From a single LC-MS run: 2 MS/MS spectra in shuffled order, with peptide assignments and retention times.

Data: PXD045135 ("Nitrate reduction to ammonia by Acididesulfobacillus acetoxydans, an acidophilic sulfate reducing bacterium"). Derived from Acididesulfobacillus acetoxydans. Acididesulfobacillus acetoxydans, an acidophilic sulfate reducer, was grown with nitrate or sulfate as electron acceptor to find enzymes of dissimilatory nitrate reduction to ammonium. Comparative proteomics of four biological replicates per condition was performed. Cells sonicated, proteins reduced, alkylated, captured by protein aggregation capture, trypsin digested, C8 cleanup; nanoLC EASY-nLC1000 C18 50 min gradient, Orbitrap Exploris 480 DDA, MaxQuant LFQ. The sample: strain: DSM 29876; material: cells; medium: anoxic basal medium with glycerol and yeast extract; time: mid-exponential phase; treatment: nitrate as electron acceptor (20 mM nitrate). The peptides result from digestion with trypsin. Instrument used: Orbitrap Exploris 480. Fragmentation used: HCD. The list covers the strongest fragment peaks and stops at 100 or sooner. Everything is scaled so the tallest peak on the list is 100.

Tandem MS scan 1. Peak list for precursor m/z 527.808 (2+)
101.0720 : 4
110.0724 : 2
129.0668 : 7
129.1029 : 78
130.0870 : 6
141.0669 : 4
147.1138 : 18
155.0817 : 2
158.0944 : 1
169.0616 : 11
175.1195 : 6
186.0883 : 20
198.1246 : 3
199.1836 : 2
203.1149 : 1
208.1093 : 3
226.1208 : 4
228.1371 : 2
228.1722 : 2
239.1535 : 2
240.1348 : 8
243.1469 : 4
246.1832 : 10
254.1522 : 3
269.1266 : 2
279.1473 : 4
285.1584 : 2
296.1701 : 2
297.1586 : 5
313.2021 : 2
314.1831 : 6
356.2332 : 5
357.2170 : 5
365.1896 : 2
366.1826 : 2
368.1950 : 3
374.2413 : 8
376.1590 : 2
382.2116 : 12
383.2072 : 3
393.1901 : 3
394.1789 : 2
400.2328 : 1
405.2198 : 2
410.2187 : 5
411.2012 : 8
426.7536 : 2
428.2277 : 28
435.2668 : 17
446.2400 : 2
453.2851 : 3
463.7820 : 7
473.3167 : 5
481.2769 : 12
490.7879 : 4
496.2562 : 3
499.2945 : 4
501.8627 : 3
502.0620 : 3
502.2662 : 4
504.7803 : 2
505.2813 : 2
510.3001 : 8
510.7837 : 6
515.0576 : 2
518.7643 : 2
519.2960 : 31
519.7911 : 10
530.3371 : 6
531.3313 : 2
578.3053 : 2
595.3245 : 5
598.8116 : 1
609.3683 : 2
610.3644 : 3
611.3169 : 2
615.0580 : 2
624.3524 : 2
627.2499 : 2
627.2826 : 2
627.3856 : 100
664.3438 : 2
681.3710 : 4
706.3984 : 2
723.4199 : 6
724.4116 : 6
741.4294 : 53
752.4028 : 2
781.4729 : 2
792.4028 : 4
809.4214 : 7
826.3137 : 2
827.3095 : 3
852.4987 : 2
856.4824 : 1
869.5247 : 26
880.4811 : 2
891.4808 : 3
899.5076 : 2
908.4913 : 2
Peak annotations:
| m/z | ion |
|---|---|
| 627.3856 | y6 |
| 129.1029 | y1-18 |
| 741.4294 | y7 |
| 519.2960 | p-17^2 |
| 428.2277 | b4 |
| 869.5247 | y8 |
| 186.0883 | b2 |
| 147.1138 | y1 |
| 435.2668 | y8^2 |
| 382.2116 | internal-PGVQ |
| 481.2769 | internal-PGVQV |
| 169.0616 | b2-17 |
| 246.1832 | y2 |
| 411.2012 | b4-17 |
| 374.2413 | y3 |
| 809.4214 | b8 |
| 314.1831 | b3 |
| 130.0870 | y1-17 |
| 530.3371 | y5 |
| 297.1586 | b3-17 |
| 410.2187 | b4-18 |
| 356.2332 | y3-18 |
| 473.3167 | y4 |
| 357.2170 | y3-17 |
| 243.1469 | internal-KN |
| 490.7879 | y9-17^2 |
| 101.0720 | immonium Q |
| 499.2945 | y9^2 |
| 792.4028 | b8-17 |
| 681.3710 | b7 |
| 254.1522 | internal-PGV |
| 610.3644 | y6-17 |
| 891.4808 | b9-17 |
| 368.1950 | internal-NPGV |
| 664.3438 | b7-17 |
| 228.1371 | internal-VQ |
| 908.4913 | b9 |
| 405.2198 | b8^2 |
| 852.4987 | y8-17 |
| 228.1722 | y2-18 |
| 285.1584 | internal-GVQ |
| 446.2400 | b9-17^2 |
| 155.0817 | internal-PG |
| 426.7536 | y8-17^2 |
| 269.1266 | internal-NPG |
| 296.1701 | b3-18 |
| 158.0944 | a2 |
| 400.2328 | a4 |
Best hit: GQKNPGVQVK
Estimated confidence: confident
RT (min): 7.6

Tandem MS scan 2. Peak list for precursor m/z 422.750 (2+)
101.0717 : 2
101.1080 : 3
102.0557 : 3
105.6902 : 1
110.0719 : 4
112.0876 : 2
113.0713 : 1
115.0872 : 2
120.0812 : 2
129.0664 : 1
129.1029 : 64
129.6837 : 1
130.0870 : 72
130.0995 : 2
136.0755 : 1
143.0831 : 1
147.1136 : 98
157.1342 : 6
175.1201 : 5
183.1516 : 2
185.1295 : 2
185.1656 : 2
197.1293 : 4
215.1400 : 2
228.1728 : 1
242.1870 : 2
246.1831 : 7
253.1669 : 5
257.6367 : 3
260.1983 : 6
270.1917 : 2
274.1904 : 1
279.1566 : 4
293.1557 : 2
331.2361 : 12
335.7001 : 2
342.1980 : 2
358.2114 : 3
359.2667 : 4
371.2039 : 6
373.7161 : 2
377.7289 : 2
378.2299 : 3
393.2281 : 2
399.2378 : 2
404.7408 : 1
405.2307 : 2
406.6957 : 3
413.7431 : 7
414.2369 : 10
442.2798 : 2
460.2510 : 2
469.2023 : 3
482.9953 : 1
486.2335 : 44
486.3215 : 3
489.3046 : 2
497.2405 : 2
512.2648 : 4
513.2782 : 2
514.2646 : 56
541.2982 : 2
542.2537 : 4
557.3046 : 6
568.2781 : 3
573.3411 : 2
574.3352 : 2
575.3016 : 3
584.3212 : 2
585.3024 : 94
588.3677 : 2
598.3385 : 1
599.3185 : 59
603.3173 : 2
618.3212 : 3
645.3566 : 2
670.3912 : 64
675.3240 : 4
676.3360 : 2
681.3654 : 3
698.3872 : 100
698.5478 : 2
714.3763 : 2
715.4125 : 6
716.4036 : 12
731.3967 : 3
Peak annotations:
| m/z | ion |
|---|---|
| 698.3872 | b6 |
| 147.1136 | y1 |
| 585.3024 | b5 |
| 130.0870 | y1-17 |
| 129.1029 | y1-18 |
| 670.3912 | a6 |
| 514.2646 | b4 |
| 331.2361 | y3 |
| 414.2369 | p-17^2 |
| 413.7431 | p-18^2 |
| 260.1983 | y2 |
| 157.1342 | internal-AL-28 |
| 557.3046 | a5 |
| 253.1669 | b2-17 |
| 681.3654 | b6-17 |
| 575.3016 | y5 |
| 568.2781 | b5-17 |
| 101.1080 | immonium K |
| 257.6367 | b4^2 |
| 102.0557 | immonium E |
| 293.1557 | b5^2 |
| 714.3763 | y6-17 |
| 185.1295 | internal-AL |
| 497.2405 | b4-17 |
| 399.2378 | b3 |
| 112.0876 | immonium R-17 |
| 270.1917 | b2 |
| 242.1870 | y2-18 |
Best hit: LREDALK
Estimated confidence: confident
RT (min): 8.3